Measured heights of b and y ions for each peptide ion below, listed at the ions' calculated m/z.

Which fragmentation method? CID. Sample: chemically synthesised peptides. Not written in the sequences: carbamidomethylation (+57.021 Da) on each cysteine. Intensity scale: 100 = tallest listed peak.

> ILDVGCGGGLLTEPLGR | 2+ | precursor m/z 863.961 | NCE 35
peak 342.202 12 = b3
peak 441.271 6 = b4
peak 442.277 100 = y4
peak 498.292 5 = b5
peak 571.320 53 = y5
peak 615.319 4 = y12^2
peak 643.830 9 = y13^2
peak 658.323 10 = b6
peak 672.367 80 = y6
peak 693.364 17 = y14^2
peak 715.344 7 = b7
peak 750.877 27 = y15^2
peak 772.366 7 = b8
peak 785.452 69 = y7
peak 807.419 8 = y16^2
peak 829.387 14 = b9
peak 898.536 15 = y8
peak 942.471 34 = b10
peak 955.557 22 = y9
peak 1012.579 24 = y10
peak 1055.555 32 = b11
peak 1069.600 51 = y11
peak 1156.603 21 = b12
peak 1229.631 25 = y12
peak 1285.646 55 = b13
peak 1286.652 93 = y13
peak 1382.698 1 = b14
peak 1385.721 8 = y14
peak 1495.782 9 = b15
peak 1500.748 9 = y15
peak 1552.804 3 = b16

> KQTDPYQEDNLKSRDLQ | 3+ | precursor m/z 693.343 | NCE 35
peak 257.161 2 = b2
peak 260.160 3 = y2
peak 358.208 1 = b3
peak 367.179 2 = b6^2
peak 373.711 2 = y6^2
peak 430.253 2 = y7^2
peak 431.209 1 = b7^2
peak 473.235 17 = b4
peak 487.275 15 = y8^2
peak 531.289 3 = y4
peak 544.788 6 = y9^2
peak 553.243 1 = b9^2
peak 570.288 4 = b5
peak 609.310 4 = y10^2
peak 610.265 5 = b10^2
peak 618.321 15 = y5
peak 666.807 9 = b11^2
peak 673.339 10 = y11^2
peak 730.854 2 = b12^2
peak 733.352 4 = b6
peak 746.416 11 = y6
peak 754.871 5 = y12^2
peak 774.370 3 = b13^2
peak 803.397 100 = y13^2
peak 852.421 4 = b14^2
peak 859.500 2 = y7
peak 860.910 9 = y14^2
peak 861.410 19 = b7
peak 909.935 15 = b15^2
peak 911.434 48 = y15^2
peak 966.477 23 = b16^2
peak 973.543 6 = y8
peak 975.464 45 = y16^2
peak 990.453 3 = b8
peak 1088.569 4 = y9
peak 1105.480 4 = b9
peak 1219.523 2 = b10
peak 1332.607 2 = b11

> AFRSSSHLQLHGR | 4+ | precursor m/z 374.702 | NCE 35
peak 175.119 10 = y1
peak 185.103 15 = y3^2
peak 219.113 2 = b2
peak 232.140 50 = y2
peak 241.814 17 = y6^3
peak 275.143 2 = b5^2
peak 287.500 56 = y7^3
peak 296.156 6 = b8^3
peak 305.675 5 = y5^2
peak 316.510 14 = y8^3
peak 318.659 2 = b6^2
peak 338.842 5 = b9^3
peak 362.217 57 = y6^2
peak 369.199 30 = y3
peak 387.188 21 = b7^2
peak 422.223 20 = b11^3
peak 426.566 35 = y11^3
peak 430.746 33 = y7^2
peak 441.230 4 = b12^3
peak 443.730 14 = b8^2
peak 462.246 20 = b4
peak 474.262 15 = y8^2
peak 475.588 100 = y12^3
peak 482.283 32 = y4
peak 507.759 59 = b9^2
peak 517.778 2 = y9^2
peak 549.278 10 = b5
peak 561.294 4 = y10^2
peak 564.301 24 = b10^2
peak 610.342 14 = y5
peak 636.310 15 = b6
peak 723.426 6 = y6
peak 773.369 3 = b7
peak 886.453 1 = b8

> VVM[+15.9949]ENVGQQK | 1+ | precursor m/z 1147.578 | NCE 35
peak 403.230 3 = y3
peak 460.251 100 = y4
peak 475.222 3 = b4
peak 559.320 54 = y5
peak 589.265 19 = b5
peak 673.363 90 = y6
peak 688.333 57 = b6
peak 745.355 9 = b7
peak 802.405 34 = y7
peak 873.413 27 = b8
peak 949.441 43 = y8
peak 1001.472 42 = b9
peak 1048.509 17 = y9

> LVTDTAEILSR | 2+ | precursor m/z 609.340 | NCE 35
peak 213.160 19 = b2
peak 262.151 19 = y2
peak 314.207 5 = b3
peak 375.235 19 = y3
peak 429.234 5 = b4
peak 488.319 14 = y4
peak 503.264 17 = y9^2
peak 530.282 10 = b5
peak 552.798 2 = y10^2
peak 601.319 57 = b6
peak 617.362 20 = y5
peak 688.399 18 = y6
peak 730.362 8 = b7
peak 789.446 14 = y7
peak 843.446 13 = b8
peak 904.473 14 = y8
peak 956.530 20 = b9
peak 1005.521 100 = y9
peak 1043.562 3 = b10
peak 1104.589 2 = y10

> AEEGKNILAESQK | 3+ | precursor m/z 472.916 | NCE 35
peak 201.087 15 = b2
peak 246.127 2 = y4^2
peak 281.645 7 = y5^2
peak 315.148 3 = b6^2
peak 330.130 3 = b3
peak 338.187 8 = y6^2
peak 362.203 8 = y3
peak 371.690 15 = b7^2
peak 428.232 59 = b8^2
peak 463.751 12 = b9^2
peak 491.246 21 = y4
peak 515.246 3 = b5
peak 528.272 5 = b10^2
peak 544.309 11 = y10^2
peak 562.283 100 = y5
peak 608.830 49 = y11^2
peak 629.289 5 = b6
peak 673.352 3 = y12^2
peak 675.367 18 = y6
peak 742.373 32 = b7
peak 855.457 4 = b8

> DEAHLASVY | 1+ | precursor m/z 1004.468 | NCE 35
peak 453.173 26 = b4
peak 566.257 59 = b5
peak 637.294 100 = b6
peak 689.362 11 = y6
peak 724.326 43 = b7
peak 760.399 15 = y7
peak 823.394 100 = b8
peak 889.441 4 = y8

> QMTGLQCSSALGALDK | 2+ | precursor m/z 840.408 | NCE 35
peak 260.106 4 = b2
peak 262.140 8 = y2
peak 361.154 4 = b3
peak 375.224 20 = y3
peak 418.175 2 = b4
peak 431.237 3 = y9^2
peak 446.261 9 = y4
peak 503.282 57 = y5
peak 511.253 6 = y10^2
peak 531.260 12 = b5
peak 575.282 9 = y11^2
peak 616.366 37 = y6
peak 631.824 4 = y12^2
peak 659.318 9 = b6
peak 660.335 8 = y13^2
peak 687.404 23 = y7
peak 710.859 39 = y14^2
peak 774.436 27 = y8
peak 776.379 22 = y15^2
peak 819.349 5 = b7
peak 861.468 44 = y9
peak 906.381 3 = b8
peak 993.413 4 = b9
peak 1021.498 100 = y10
peak 1064.450 6 = b10
peak 1149.557 82 = y11
peak 1177.534 14 = b11
peak 1234.555 3 = b12
peak 1262.641 9 = y12
peak 1305.593 8 = b13
peak 1319.662 27 = y13
peak 1418.677 7 = b14
peak 1420.710 30 = y14
peak 1533.704 8 = b15
peak 1551.750 1 = y15

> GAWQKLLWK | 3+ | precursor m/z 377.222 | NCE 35
peak 129.066 5 = b2
peak 280.184 2 = y4^2
peak 286.153 1 = b5^2
peak 315.145 2 = b3
peak 333.192 3 = y2
peak 342.695 4 = b6^2
peak 344.231 2 = y5^2
peak 399.237 4 = b7^2
peak 408.261 3 = y6^2
peak 446.276 7 = y3
peak 492.277 2 = b8^2
peak 501.300 100 = y7^2
peak 559.360 2 = y4

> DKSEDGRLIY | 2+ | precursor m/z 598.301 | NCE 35
peak 182.081 5 = y1
peak 244.129 10 = b2
peak 295.165 3 = y2
peak 331.161 3 = b3
peak 394.680 3 = b7^2
peak 451.222 13 = b8^2
peak 460.204 5 = b4
peak 507.764 100 = b9^2
peak 540.788 39 = y9^2
peak 575.231 23 = b5
peak 621.372 30 = y5
peak 736.399 18 = y6
peak 788.353 5 = b7
peak 865.441 16 = y7
peak 901.437 7 = b8
peak 952.473 56 = y8
peak 1014.521 8 = b9

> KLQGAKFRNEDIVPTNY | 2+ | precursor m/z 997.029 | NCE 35
peak 296.124 3 = y2
peak 397.172 2 = y3
peak 494.225 44 = y4
peak 593.293 7 = y5
peak 626.398 2 = b6
peak 644.344 3 = b11^2
peak 700.886 5 = b12^2
peak 750.420 35 = b13^2
peak 798.946 6 = b14^2
peak 849.470 9 = b15^2
peak 876.439 2 = y15^2
peak 906.492 27 = b16^2
peak 929.568 3 = b8
peak 932.981 52 = y16^2
peak 1043.611 1 = b9
peak 1172.653 6 = b10
peak 1220.591 3 = y10
peak 1287.680 18 = b11
peak 1367.659 5 = y11
peak 1400.765 15 = b12
peak 1495.754 2 = y12
peak 1499.833 100 = b13
peak 1623.812 2 = y14

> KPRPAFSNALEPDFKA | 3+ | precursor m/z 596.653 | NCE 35
peak 218.150 5 = y2
peak 275.677 10 = b5^2
peak 289.153 5 = y5^2
peak 365.218 29 = y3
peak 382.256 2 = b3
peak 392.727 5 = b7^2
peak 445.735 2 = y8^2
peak 449.748 12 = b8^2
peak 480.245 5 = y4
peak 485.267 40 = b9^2
peak 502.756 2 = y9^2
peak 541.809 76 = b10^2
peak 550.346 5 = b5
peak 577.298 60 = y5
peak 606.330 33 = b11^2
peak 619.806 5 = y11^2
peak 654.857 2 = b12^2
peak 655.325 5 = y12^2
peak 697.414 29 = b6
peak 703.851 14 = y13^2
peak 706.341 26 = y6
peak 712.370 100 = b13^2
peak 784.446 5 = b7
peak 785.904 67 = b14^2
peak 819.425 29 = y7
peak 830.428 24 = y15^2
peak 849.952 2 = b15^2
peak 890.462 7 = y8
peak 898.489 2 = b8
peak 969.526 7 = b9
peak 1082.611 2 = b10

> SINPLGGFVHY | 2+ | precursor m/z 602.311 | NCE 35
peak 201.123 7 = b2
peak 315.166 16 = b3
peak 319.140 3 = y2
peak 412.219 3 = b4
peak 418.208 2 = y3
peak 445.232 6 = y8^2
peak 502.253 100 = y9^2
peak 511.775 4 = b10^2
peak 525.303 5 = b5
peak 565.277 4 = y4
peak 582.325 3 = b6
peak 622.298 9 = y5
peak 639.346 1 = b7
peak 679.320 23 = y6
peak 786.414 1 = b8
peak 792.404 4 = y7
peak 885.483 2 = b9
peak 889.457 82 = y8
peak 1003.500 40 = y9

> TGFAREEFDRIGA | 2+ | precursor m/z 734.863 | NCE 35
peak 260.160 1 = y3
peak 306.145 3 = b3
peak 377.182 2 = b4
peak 416.262 66 = y4
peak 469.722 1 = b8^2
peak 527.235 3 = b9^2
peak 531.289 6 = y5
peak 533.283 10 = b5
peak 546.775 5 = y9^2
peak 582.294 6 = y10^2
peak 605.286 52 = b10^2
peak 655.828 8 = y11^2
peak 661.828 6 = b11^2
peak 662.326 12 = b6
peak 678.357 39 = y6
peak 684.339 6 = y12^2
peak 690.339 25 = b12^2
peak 791.368 27 = b7
peak 807.400 19 = y7
peak 936.442 22 = y8
peak 938.437 10 = b8
peak 1053.464 100 = b9